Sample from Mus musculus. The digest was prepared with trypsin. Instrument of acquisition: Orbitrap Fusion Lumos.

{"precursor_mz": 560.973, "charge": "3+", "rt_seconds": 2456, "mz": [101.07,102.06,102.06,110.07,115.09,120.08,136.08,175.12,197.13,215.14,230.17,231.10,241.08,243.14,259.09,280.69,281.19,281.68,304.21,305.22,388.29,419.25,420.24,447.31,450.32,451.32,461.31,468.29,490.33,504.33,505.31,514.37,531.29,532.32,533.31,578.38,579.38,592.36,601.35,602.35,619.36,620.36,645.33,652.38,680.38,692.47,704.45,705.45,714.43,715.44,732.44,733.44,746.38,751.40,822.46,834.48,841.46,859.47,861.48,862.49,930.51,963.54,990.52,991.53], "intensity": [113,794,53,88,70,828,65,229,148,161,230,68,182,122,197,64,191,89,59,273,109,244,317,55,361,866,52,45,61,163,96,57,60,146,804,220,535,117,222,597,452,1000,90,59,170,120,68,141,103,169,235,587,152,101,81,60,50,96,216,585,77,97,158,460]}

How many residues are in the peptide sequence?
Length: 12 residues.

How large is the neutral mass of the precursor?
By the relation M = (m/z − 1.00728) × 3, M is 1679.897 Da.

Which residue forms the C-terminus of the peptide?
The residue is arginine (R).

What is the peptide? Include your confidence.
(+304.21)-NNFAALTNLQDR
P(correct): 99%
Runners-up: n/a

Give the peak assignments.
120.08 -> imm F; 533.31 -> b2; 305.22 -> whole tag; 175.12 -> y1; 680.38 -> b3; 746.38 -> y6; 101.07 -> imm Q; 751.40 -> b4; 859.47 -> y7; 505.31 -> a2; 645.33 -> y5; 822.46 -> b5; 930.51 -> y8; 531.29 -> y4; 652.38 -> a3; 841.46 -> y7-18
Looks chimeric with: (+304.21)-DLSLEEIQK(+304.21) (3+, m/z 561.67): 451.32 -> y1; 579.38 -> y2; 620.36 -> b3; 692.47 -> y3; 733.44 -> b4; 862.49 -> b5; 991.53 -> b6